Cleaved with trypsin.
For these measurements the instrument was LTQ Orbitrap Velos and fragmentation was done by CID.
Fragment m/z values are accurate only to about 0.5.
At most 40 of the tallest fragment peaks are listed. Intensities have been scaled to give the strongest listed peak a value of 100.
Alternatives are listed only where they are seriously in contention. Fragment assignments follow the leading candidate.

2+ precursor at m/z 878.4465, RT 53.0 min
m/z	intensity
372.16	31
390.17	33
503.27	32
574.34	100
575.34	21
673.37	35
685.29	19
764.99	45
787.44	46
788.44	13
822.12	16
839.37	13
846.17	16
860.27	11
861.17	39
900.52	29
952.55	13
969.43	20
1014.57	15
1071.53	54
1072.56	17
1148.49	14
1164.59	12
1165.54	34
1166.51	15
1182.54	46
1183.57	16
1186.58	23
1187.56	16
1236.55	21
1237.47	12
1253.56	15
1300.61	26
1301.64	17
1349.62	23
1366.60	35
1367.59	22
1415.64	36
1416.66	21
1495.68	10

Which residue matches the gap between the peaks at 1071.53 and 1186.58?
A gap of 115.05 fits aspartate (D), residue mass 115.03.

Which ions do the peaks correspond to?
390.17	y3 +ENK
503.27	y4 +I
574.34	y5 +A
673.37	y6 +V
787.44	y7 +N
900.52	y8 +L
1014.57	y9 +N
1071.53	y10 +G
1186.58	y11 +D
1300.61	y12 +N
1415.64	y13 +D
764.99	y14^2 +I
822.12	y15^2 +N
685.29	b6
969.43	b9 +GNL
1182.54	b11 +NV
1253.56	b12 +A
1366.60	b13 +I
1495.68	b14 +E
372.16	y3-18
839.37	b8-17
1164.59	b11-18
1165.54	b11-17
1236.55	b12-17
1349.62	b13-17
575.34	y5 isotope
788.44	y7 isotope
1072.56	y10 isotope
1166.51	b11-17 isotope
1183.57	b11 isotope
1187.56	y11 isotope
1237.47	b12-17 isotope
1301.64	y12 isotope
1367.59	b13 isotope
1416.66	y13 isotope

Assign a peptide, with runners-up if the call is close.
INIDNDGNLNVAIENK
Assignment confidence: almost certain

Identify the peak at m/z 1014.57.
Assignment for m/z 1014.57: y9, i.e. the last 9 residues (NLNVAIENK), charge 1+.

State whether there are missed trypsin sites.
There are none.